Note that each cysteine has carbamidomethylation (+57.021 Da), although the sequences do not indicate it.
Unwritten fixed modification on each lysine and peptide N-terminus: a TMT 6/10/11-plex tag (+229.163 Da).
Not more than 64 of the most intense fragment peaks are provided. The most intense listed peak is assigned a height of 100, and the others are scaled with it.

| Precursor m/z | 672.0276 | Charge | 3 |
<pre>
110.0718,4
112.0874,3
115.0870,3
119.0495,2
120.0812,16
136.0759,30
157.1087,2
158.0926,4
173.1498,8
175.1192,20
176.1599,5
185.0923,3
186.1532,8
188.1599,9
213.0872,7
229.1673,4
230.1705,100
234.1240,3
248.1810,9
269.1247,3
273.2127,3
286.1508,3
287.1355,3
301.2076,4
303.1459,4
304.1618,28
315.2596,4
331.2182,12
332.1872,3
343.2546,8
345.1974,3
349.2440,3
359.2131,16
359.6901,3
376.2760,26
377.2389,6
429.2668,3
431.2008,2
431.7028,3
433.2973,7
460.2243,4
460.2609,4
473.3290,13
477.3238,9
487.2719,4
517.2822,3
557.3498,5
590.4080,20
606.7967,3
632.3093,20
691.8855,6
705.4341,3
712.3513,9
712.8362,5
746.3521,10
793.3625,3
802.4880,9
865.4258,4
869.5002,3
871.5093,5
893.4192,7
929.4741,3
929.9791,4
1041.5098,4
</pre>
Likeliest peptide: ETGDNFYRPDLTK
Assignment confidence: confident, 99%
Error: +1.8 ppm
Intensity explained: 56%
Backbone bonds with an ion: 11 of 12
Neutral mass: 2013.061 Da
Order not shown by the fragments: Y7-R8
Matched peaks: 230.1705 -> whole tag | 136.0759 -> Y immonium | 376.2760 -> y1 | 632.3093 -> b4 | 590.4080 -> y3 | 120.0812 -> F immonium | 359.2131 -> b1 | 331.2182 -> a1 | 746.3521 -> b5 | 802.4880 -> y5 | 477.3238 -> y2 | 893.4192 -> b6 | 691.8855 -> y9 2+ | 712.8362 -> b10 2+ | 460.2609 -> b2 | 865.4258 -> a6 | 112.0874 -> R-NH3 immonium | 517.2822 -> b3 | 606.7967 -> b8 2+ | 705.4341 -> y4

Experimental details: organism=Emiliania huxleyi. The digest was prepared with trypsin. Instrument: Q Exactive HF, HCD.